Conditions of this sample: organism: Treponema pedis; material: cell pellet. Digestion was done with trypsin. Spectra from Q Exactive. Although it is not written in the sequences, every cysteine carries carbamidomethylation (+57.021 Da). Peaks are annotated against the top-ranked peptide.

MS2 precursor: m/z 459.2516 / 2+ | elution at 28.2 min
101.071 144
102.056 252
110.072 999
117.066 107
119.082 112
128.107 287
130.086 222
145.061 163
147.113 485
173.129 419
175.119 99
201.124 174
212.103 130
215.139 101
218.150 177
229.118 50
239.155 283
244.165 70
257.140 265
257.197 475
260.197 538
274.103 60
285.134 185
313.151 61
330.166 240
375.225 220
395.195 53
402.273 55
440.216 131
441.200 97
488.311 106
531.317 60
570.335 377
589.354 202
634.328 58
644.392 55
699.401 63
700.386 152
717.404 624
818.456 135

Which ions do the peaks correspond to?
102.056  immonium E
117.066  a2+
130.086  y1-NH3+
145.061  b2+
147.113  y1+
201.124  y2-NH3+
218.150  y2+
274.103  b3+
402.273  y4+
531.317  y5+
644.392  y6+

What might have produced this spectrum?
{"SGEIEAIAK": "very high"}

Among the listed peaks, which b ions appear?
b2 and b3.

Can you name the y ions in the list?
y1, y2, y4, y5 and y6.